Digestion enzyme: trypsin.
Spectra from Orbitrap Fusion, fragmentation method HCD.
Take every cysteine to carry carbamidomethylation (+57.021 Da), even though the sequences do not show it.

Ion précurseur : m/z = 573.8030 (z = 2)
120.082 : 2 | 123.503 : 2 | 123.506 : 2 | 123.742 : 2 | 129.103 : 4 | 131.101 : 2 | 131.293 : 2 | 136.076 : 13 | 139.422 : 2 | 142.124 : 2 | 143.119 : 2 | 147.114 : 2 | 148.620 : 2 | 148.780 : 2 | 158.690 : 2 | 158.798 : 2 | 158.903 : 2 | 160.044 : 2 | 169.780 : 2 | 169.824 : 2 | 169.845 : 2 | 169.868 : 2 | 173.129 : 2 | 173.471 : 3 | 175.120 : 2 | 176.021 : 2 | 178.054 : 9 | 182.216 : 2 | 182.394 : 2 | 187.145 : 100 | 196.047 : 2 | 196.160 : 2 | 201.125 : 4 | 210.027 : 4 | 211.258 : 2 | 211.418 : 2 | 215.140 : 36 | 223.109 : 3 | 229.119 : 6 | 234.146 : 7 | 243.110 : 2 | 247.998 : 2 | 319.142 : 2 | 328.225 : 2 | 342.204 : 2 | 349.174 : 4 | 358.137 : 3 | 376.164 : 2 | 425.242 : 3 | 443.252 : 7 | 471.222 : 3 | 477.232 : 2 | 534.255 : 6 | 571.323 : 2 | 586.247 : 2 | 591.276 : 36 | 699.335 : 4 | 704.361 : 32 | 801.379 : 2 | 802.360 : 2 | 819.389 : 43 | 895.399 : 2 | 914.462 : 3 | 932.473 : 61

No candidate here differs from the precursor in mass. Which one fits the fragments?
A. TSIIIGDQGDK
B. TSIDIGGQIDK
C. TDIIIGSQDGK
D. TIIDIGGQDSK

The answer is TIIDIGGQDSK, option D. A count of matched b and y ions gives 1 for A, 1 for B, 5 for C and 12 for D.

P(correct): 0.99
What each peak is: y1-H2O 129.103; y1 147.114; a2 187.145; internal ID-CO 201.125; b2 215.140; internal ID 229.119; y2 234.146; internal GGQ 243.110; b3 328.225; internal IID 342.204; y3 349.174; internal GGQD 358.137; b4-H2O 425.242; b4 443.252; y4 477.232; y5 534.255; y6 591.276; y7 704.361; y8-H2O 801.379; y8-NH3 802.360; y8 819.389; y9-H2O 914.462; y9 932.473